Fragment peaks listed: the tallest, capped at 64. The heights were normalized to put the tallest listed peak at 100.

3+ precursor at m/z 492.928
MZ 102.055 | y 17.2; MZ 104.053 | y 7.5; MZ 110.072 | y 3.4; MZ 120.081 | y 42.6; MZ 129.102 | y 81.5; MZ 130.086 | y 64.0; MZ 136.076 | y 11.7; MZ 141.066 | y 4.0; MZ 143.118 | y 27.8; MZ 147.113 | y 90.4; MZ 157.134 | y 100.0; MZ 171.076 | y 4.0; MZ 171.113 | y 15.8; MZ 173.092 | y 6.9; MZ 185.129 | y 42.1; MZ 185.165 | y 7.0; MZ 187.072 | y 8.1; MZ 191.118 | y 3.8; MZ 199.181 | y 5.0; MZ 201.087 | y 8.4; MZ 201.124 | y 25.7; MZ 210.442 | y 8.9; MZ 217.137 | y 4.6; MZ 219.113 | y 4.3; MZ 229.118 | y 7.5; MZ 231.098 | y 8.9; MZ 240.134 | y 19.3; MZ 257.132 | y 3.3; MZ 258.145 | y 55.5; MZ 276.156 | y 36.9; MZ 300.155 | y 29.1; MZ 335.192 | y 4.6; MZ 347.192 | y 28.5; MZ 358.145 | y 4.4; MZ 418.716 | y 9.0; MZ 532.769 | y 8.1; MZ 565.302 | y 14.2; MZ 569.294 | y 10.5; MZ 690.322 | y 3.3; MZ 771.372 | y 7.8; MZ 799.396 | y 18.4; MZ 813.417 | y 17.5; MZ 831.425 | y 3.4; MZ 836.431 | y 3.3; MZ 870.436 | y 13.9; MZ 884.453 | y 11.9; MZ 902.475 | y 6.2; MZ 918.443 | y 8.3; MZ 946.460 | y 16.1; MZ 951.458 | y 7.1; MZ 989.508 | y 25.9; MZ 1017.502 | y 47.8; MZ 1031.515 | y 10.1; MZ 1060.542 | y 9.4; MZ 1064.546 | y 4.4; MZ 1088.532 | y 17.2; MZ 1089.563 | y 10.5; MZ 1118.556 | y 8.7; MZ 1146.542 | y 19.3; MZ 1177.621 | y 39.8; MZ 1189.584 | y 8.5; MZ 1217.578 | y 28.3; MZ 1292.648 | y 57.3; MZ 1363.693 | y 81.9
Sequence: IADLLDRDAFAEK
Estimated confidence: 0.99
PTMs: none | Chemical formula: C65H105N17O22 | Calculated monoisotopic mass: 1475.7620 Da | Matched intensity: 66% | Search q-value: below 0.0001 | Protein match: Adenylosuccinate synthetase (purA, P29726) | Residues: 147-159
Fragment matches: 147.113 (y1), 276.156 (y2), 347.192 (y3), 565.302 (y5), 836.431 (y7), 418.716 (y7²⁺), 951.458 (y8), 1064.546 (y9), 532.769 (y9²⁺), 1177.621 (y10), 1292.648 (y11), 1363.693 (y12), 185.129 (b2), 300.155 (b3), 129.102 (y1-H2O), 130.086 (y1-NH3), 258.145 (y2-H2O), 157.134 (a2), 173.092 (int AE-CO), 187.072 (int AD), 191.118 (int AF-CO), 201.087 (int AE), 201.124 (int DL-CO), 219.113 (int AF), 229.118 (int DL), 102.055 (immonium E), 120.081 (immonium F)

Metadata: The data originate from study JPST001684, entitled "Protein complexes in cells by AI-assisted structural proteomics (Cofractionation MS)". This one is from Bacillus subtilis subsp. subtilis str. 168. Enzyme: trypsin. MS instrument: Q Exactive.